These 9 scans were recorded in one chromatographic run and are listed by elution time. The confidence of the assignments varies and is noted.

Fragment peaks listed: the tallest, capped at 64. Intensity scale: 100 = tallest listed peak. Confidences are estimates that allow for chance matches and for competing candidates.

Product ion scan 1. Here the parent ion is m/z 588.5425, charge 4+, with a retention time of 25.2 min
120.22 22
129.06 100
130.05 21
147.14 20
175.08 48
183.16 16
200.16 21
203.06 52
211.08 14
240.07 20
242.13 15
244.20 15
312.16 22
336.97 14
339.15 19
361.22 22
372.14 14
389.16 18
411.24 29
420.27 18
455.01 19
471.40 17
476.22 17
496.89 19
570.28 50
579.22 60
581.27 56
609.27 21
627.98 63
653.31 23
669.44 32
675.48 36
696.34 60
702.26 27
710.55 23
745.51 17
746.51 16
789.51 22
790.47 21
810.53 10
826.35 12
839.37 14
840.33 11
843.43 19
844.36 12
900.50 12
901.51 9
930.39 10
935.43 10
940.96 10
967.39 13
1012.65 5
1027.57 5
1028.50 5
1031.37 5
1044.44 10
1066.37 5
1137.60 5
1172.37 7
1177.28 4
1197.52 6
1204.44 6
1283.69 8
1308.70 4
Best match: KEMPSEHQPLQNSFDGLVHR isolated at M+2
Estimated confidence: firm
PTMs: none
Intensity explained: 37%
Protein's organism: Xenopus laevis
Marked peaks: {"y1": 175.08, "b2-H2O": 240.07, "y2": 312.16, "a3": 361.22, "b3-NH3": 372.14, "b3": 389.16, "y3": 411.24, "b7++": 420.27, "y5": 581.27, "b16+++": 609.27, "b11++": 653.31, "y6": 696.34, "b6": 702.26, "b12++": 710.55, "y7-NH3": 826.35, "b7": 839.37, "y7": 843.43, "y7 isotope": 844.36, "y8": 930.39, "b8": 967.39, "y9-NH3": 1027.57, "y9": 1044.44}

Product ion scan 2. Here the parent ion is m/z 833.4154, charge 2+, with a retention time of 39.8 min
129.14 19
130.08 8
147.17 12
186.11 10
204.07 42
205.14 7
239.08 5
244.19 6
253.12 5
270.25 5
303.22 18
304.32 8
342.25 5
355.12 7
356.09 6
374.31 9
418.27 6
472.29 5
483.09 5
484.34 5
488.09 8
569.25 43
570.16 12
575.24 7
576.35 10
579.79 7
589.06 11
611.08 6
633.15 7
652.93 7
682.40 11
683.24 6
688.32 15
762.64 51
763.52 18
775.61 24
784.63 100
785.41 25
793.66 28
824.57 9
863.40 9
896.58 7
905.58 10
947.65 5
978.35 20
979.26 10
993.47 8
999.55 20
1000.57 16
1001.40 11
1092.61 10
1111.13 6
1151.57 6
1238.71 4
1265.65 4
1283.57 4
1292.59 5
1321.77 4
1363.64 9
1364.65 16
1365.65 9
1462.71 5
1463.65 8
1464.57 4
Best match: LRETS[Phospho]PVDISNAVGK
Estimated confidence: fair
Other candidates: LRET[Phospho]SPVDISNAVGK (speculative)
Protein's organism: Xenopus laevis
Marked peaks for the first candidate: {"y1-H2O": 129.14, "y1": 147.17, "y2-H2O": 186.11, "y2": 204.07, "b2-NH3": 253.12, "b2": 270.25, "y3": 303.22, "y4": 374.31, "a4": 472.29, "b4-NH3": 483.09, "b5-H3PO4": 569.25, "b5-H3PO4 isotope": 570.16, "y6": 575.24, "b12++": 682.40, "y7": 688.32, "precursor-H3PO4++": 784.63, "precursor-H2O++": 824.57, "b7": 863.40, "b8": 978.35, "b8 isotope": 979.26, "b9-H3PO4": 993.47, "y10": 999.55, "y10 isotope": 1000.57, "b12-H3PO4": 1265.65, "b11": 1292.59, "b12": 1363.64, "b13-H3PO4": 1364.65, "b13-H3PO4 isotope": 1365.65, "b13": 1462.71}

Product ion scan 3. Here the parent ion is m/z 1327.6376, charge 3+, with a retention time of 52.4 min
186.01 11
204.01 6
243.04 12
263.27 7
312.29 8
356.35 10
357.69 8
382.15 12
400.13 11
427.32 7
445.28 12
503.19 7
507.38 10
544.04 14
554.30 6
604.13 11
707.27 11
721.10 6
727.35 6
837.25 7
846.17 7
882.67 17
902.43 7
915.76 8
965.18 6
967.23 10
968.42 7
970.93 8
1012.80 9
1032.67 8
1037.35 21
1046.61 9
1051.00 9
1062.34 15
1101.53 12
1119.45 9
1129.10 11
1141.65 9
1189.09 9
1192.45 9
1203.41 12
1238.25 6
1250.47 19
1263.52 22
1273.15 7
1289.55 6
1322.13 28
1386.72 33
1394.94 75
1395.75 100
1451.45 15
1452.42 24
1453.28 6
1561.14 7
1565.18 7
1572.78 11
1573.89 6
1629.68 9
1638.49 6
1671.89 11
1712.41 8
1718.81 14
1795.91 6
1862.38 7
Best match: SGNADVYENEIPGGQYTNLHFQAHSMGLGNKFKEVK isolated at M+1
Estimated confidence: good
PTMs: none
Intensity explained: 30%
Marked peaks: {"y4": 503.19, "b6": 544.04, "b7": 707.27, "y15++": 837.25, "y9": 1062.34, "y10-H2O": 1101.53, "y10": 1119.45, "b11": 1192.45, "y11": 1250.47, "b12": 1289.55, "b24++": 1322.13, "y25++": 1394.94, "y26++": 1451.45, "y28++": 1572.78, "y30++": 1718.81}

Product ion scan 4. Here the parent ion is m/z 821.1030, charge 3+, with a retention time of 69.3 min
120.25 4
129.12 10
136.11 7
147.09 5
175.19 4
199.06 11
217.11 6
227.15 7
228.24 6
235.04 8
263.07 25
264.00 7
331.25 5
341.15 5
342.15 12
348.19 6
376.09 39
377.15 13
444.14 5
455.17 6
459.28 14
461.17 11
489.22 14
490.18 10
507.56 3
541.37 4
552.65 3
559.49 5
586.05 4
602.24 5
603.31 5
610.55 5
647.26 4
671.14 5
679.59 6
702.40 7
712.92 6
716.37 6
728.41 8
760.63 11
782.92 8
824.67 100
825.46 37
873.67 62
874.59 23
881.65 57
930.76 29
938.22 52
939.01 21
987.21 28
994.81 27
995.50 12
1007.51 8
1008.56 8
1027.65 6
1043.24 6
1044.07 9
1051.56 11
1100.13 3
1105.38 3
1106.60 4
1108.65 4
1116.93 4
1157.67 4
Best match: FDLLLNPQTTGRPS[Phospho]ILRPSQK
Estimated confidence: fair
Other candidates: FDLLLNPQT[Phospho]TGRPSILRPSQK (speculative)
Marked peaks for the first candidate: {"y1-H2O": 129.12, "y1": 147.09, "a2": 235.04, "b2": 263.07, "a3": 348.19, "b3": 376.09, "b3 isotope": 377.15, "y4": 459.28, "a4": 461.17, "b4": 489.22, "b5": 602.24, "b6": 716.37, "y6": 728.41, "y13++": 760.63, "y15-H3PO4++ or y14++": 824.67, "y15++": 873.67, "y16-H3PO4++": 881.65, "y16++": 930.76, "y17-H3PO4++": 938.22, "y17++": 987.21, "y18-H3PO4++": 994.81, "y9-H3PO4": 1007.51, "y19-H3PO4++": 1051.56, "y19++": 1100.13, "y20-H3PO4++": 1108.65, "y20++": 1157.67}

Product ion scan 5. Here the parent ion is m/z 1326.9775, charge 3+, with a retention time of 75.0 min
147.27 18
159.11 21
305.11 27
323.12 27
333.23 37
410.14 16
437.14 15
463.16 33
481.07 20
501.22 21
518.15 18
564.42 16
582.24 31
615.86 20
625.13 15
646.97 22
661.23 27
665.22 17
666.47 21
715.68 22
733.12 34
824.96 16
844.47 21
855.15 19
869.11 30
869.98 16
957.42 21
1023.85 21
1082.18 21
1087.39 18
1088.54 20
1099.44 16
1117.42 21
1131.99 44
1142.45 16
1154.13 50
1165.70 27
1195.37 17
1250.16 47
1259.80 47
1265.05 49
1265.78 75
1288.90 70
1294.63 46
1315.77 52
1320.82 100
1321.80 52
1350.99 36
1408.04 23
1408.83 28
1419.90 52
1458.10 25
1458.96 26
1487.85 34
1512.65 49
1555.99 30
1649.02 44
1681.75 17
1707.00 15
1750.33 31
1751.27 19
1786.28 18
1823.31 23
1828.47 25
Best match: NAHSATTWSGQYVGGAEARIN[Deamidated]TQWLLTSGTTEANAWK
Estimated confidence: speculative
Other candidates: NAHSATTWSGQYVGGAEARINTQ[Deamidated]WLLTSGTTEANAWK (speculative); NAHSATTWSGQ[Deamidated]YVGGAEARINTQWLLTSGTTEANAWK (speculative)
Protein's organism: Streptomyces avidinii
Marked peaks for the first candidate: {"y1": 147.27, "immonium W": 159.11, "b3-H2O": 305.11, "b3": 323.12, "y2": 333.23, "b4": 410.14, "b5-H2O": 463.16, "b5": 481.07, "y4-NH3": 501.22, "y4": 518.15, "b6": 582.24, "b7-H2O": 665.22, "b21++ or y19-H2O++": 1087.39, "y20++": 1131.99, "y11": 1165.70, "y24++": 1288.90, "b24++": 1294.63, "precursor-H2O+++": 1320.82, "b25++": 1350.99, "b26++": 1408.04, "y26++": 1419.90, "b27++": 1458.10, "y28++": 1512.65, "y29++": 1555.99, "y30++": 1649.02, "y32++": 1750.33}

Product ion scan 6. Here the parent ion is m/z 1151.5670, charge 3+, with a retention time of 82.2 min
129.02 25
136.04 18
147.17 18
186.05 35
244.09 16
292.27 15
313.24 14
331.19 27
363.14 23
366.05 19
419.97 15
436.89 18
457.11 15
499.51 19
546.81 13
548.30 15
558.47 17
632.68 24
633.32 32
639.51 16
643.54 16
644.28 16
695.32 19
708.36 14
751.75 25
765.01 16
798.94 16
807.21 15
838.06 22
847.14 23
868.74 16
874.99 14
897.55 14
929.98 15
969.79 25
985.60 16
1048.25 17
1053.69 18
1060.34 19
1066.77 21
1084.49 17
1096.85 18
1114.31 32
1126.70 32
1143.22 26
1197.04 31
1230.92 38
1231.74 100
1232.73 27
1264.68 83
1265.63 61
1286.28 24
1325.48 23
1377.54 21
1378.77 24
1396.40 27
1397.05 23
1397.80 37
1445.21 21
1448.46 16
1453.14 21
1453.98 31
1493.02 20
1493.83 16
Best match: GQYQALSQDPNSLSNLDQDLPN[Deamidated]NMIHQVAIK
Estimated confidence: tentative
Other candidates: GQYQALSQDPNSLSNLDQDLPNNMIHQVAIK isolated at M+1 (speculative); GQYQALSQDPNSLSNLDQDLPNN[Deamidated]MIHQVAIK (speculative)
Marked peaks for the first candidate: {"y1-H2O": 129.02, "immonium Y": 136.04, "y1": 147.17, "b2": 186.05, "y3-H2O": 313.24, "y3": 331.19, "b5": 548.30, "y5": 558.47, "y11++ or a6": 633.32, "b6-NH3": 644.28, "y6": 695.32, "y15++": 868.74, "y9": 1053.69, "b21++": 1143.22, "y22++": 1231.74, "y12": 1378.77, "y25++": 1397.05, "b26++": 1448.46, "y26++": 1453.14}

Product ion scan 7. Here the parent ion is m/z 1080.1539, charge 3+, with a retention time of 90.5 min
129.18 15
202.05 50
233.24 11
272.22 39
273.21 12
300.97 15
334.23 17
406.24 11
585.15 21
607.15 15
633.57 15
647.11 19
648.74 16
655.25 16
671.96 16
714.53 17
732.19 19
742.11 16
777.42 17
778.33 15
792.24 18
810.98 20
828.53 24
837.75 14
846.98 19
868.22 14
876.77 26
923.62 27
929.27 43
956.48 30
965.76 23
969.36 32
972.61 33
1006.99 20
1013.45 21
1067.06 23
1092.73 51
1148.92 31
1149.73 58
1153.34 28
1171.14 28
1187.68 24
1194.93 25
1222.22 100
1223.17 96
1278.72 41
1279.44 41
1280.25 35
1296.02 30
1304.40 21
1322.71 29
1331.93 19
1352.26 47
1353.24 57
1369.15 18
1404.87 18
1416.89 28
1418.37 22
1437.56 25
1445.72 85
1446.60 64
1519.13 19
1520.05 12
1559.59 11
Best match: SNFGEFIFLMDRSGSMTEQMTNEQNAPR isolated at M+1
Estimated confidence: good
Other candidates: SNFGEFIFLMDRSGSMTEQ[Deamidated]MTNEQNAPR (speculative)
PTMs: none
Intensity explained: 31%
Protein's organism: Xenopus laevis
Marked peaks for the first candidate: {"b2": 202.05, "y2": 272.22, "b4": 406.24, "y5": 585.15, "y6": 714.53, "b7-H2O": 777.42, "b14-H2O++": 792.24, "y7": 828.53, "y8": 929.27, "y17++": 969.36, "y20++": 1148.92, "y21++": 1222.22, "y22++": 1278.72, "y23++": 1352.26, "y24++": 1416.89, "y12": 1418.37, "y26++": 1519.13}

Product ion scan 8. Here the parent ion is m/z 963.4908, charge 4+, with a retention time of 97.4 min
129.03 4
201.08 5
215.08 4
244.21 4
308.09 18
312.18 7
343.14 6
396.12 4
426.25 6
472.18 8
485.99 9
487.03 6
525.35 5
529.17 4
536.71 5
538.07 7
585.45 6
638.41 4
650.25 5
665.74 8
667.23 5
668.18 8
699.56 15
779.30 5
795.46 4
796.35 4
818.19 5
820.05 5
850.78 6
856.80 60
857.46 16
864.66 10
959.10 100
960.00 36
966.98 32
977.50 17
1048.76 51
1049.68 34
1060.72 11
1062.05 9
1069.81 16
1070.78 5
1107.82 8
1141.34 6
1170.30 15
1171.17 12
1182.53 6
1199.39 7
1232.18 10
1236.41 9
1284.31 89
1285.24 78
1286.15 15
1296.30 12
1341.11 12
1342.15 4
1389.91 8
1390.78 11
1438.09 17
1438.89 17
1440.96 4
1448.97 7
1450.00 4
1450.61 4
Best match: ASPSSVDPVIPPIPMNEPPPGFRDILLREGPEGFAK, carrying an aluminium ion in place of three protons (+23.958 Da) at an undetermined site
Estimated confidence: tentative
Marked peaks: {"y1-H2O": 129.03, "y2-NH3": 201.08, "b4": 343.14, "b6": 529.17, "b7-H2O": 650.25, "b7": 668.18, "y19+++": 699.56, "y23+++": 856.80, "b10": 977.50, "y19++": 1048.76, "y29+++": 1062.05, "y31+++": 1141.34, "y21++ or y32+++": 1170.30, "y23++": 1284.31, "y24++": 1341.11, "y26++": 1438.09}

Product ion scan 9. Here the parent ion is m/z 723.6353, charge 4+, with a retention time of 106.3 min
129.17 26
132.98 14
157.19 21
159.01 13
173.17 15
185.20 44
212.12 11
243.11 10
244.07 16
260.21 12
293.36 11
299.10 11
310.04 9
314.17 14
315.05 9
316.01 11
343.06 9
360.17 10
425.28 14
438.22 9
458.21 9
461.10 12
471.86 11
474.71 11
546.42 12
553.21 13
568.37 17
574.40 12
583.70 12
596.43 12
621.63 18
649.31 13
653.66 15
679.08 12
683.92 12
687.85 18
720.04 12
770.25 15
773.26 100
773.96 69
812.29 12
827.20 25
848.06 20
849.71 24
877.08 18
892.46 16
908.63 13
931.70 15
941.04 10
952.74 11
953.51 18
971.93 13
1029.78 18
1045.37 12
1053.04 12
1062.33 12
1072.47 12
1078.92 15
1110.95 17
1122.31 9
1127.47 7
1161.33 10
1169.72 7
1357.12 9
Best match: ALEFIPPDQQVINEMVRELDGHVLK isolated at M+1
Estimated confidence: firm
PTMs: none
Intensity explained: 33%
Marked peaks: {"y1-H2O": 129.17, "a2": 157.19, "b2": 185.20, "y2-NH3": 243.11, "y2": 260.21, "b3": 314.17, "b4": 461.10, "y5": 553.21, "b5": 574.40, "y20+++": 773.26, "y14++": 827.20, "y8-H2O": 892.46, "y18++": 1062.33, "y19++": 1110.95, "b20++": 1169.72}

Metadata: The sample under study is from Xenopus laevis. For digestion, trypsin was used. Acquisition: HCD on Orbitrap Fusion. Fragments were measured at unit resolution, so match them within 0.5 m/z.